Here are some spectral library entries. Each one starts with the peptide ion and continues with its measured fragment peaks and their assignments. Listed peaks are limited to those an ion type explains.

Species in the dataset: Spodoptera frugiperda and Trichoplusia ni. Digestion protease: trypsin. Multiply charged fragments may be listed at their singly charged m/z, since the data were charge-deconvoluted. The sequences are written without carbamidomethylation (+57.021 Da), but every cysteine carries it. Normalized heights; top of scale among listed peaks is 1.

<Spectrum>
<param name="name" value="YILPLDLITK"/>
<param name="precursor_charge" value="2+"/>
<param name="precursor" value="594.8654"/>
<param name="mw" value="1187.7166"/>
<mass>129.102 130.087 136.076 147.113 183.149 197.129 199.180 201.124 211.144 215.140 227.175 229.119 230.150 248.161 249.160 277.155 326.171 342.202 361.245 439.255 474.328 552.339 589.357 653.391 702.441 799.493 912.581</mass>
<intensity>0.195 0.104 0.740 0.162 0.132 0.031 0.053 0.076 0.088 0.045 0.033 0.035 0.021 0.089 1.000 0.420 0.380 0.039 0.037 0.410 0.076 0.161 0.064 0.018 0.065 0.534 0.122</intensity>
<label>"y1-H2O" "y1-NH3" "Imm-Y" "y1" "int. LP-CO" "int. IT-H2O" "int. IL-CO" "int. LD-CO" "int. LP" "int. IT" "int. IL" "int. LD" "y2-H2O" "y2" "a2" "b2" "int. PLD" "int. LDL" "y3" "int. LPLD" "y4" "int. PLDLI" "y5" "int. PLDLIT" "y6" "y7" "y8"</label>
</Spectrum>
Probability correct: 0.99

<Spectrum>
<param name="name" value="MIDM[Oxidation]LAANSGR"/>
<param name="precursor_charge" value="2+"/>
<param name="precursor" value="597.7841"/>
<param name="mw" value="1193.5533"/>
<mass>158.092 175.119 217.137 245.131 319.172 360.156 376.153 416.188 433.216 504.251 575.288 688.373 771.411 835.409 886.436 950.436 999.524</mass>
<intensity>0.067 0.205 1.000 0.113 0.059 0.205 0.166 0.065 0.124 0.357 0.663 0.372 0.208 0.070 0.655 0.163 0.045</intensity>
<label>"y1-NH3" "y1" "a2" "b2" "y3" "b3" "int. IDM[Oxidation]" "y4-NH3" "y4" "y5" "y6" "y7" "y8-CH4SO" "y8" "y9-CH4SO" "y9" "y10-CH4SO"</label>
</Spectrum>
Probability correct: 0.99

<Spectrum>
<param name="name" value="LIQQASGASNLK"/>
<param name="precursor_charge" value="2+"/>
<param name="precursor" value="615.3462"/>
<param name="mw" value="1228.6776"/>
<mass>129.066 129.102 130.087 147.113 199.181 202.082 216.098 227.176 242.150 257.123 260.197 328.162 355.234 357.214 374.240 461.274 532.311 589.331 676.364 747.400 857.448 858.434 875.462 985.511 986.493 1003.519</mass>
<intensity>0.141 0.362 0.155 0.291 1.000 0.063 0.062 0.272 0.119 0.152 0.113 0.050 0.123 0.067 0.109 0.210 0.091 0.311 0.506 0.520 0.100 0.227 0.166 0.477 0.232 0.111</intensity>
<label>"int. GA" "y1-H2O" "y1-NH3" "y1" "a2" "int. SN" "int. ASG" "b2" "int. IQ" "int. QQ" "y2" "int. QQA" "b3" "y3-NH3" "y3" "y4" "y5" "y6" "y7" "y8" "y9-H2O" "y9-NH3" "y9" "y10-H2O" "y10-NH3" "y10"</label>
</Spectrum>
Probability correct: 0.99